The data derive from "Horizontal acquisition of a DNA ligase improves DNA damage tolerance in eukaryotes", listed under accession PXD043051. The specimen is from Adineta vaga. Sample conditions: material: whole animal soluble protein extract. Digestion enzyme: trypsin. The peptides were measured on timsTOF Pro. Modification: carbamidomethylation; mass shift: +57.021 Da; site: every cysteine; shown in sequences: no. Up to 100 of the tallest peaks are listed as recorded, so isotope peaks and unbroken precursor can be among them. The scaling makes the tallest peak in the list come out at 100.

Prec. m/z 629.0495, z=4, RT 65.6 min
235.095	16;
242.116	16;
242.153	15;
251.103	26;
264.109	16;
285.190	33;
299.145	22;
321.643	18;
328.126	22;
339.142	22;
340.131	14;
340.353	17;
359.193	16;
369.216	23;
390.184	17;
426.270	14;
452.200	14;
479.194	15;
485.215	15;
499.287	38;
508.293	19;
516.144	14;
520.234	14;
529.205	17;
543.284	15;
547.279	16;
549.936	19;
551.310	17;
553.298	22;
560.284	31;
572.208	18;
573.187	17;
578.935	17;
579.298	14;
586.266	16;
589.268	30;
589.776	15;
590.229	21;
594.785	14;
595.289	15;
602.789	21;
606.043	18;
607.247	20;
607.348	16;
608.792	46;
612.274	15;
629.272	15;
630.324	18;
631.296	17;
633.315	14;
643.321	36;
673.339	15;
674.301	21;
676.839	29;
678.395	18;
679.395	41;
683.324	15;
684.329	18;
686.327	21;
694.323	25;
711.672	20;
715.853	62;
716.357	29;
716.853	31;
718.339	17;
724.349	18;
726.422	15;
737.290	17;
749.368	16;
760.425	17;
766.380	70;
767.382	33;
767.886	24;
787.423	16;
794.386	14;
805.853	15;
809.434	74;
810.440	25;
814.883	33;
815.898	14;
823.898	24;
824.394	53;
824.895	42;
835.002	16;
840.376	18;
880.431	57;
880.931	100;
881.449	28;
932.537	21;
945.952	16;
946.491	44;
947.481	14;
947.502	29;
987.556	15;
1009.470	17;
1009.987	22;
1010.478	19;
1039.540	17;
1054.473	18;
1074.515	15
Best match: SYNNQFLDTFDAHHMAIYAVR
P(correct): 90%
PTMs: none
Formula: C113H161N31O33S
Precursor error: +3.8 ppm
Backbone bonds with an ion: 8 of 20
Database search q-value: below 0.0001
Precursor neutral mass: 2512.169 Da
Residues the ladder does not order: S1-Y2, F10-I17, Y18-R21
Labelled peaks:
- 251.103: b2
- 479.194: b4
- 508.293: y4
- 590.229: b5-NH3
- 607.247: b5
- 633.315: y11-H2O^2
- 715.853: y12^2
- 716.357: y12^2 iso1
- 716.853: y12^2 iso2
- 737.290: b6-NH3
- 766.380: y13^2
- 814.883: y14-H2O^2
- 823.898: y14^2
- 880.431: y15^2
- 880.931: y15^2 iso1
- 1009.470: y17-NH3^2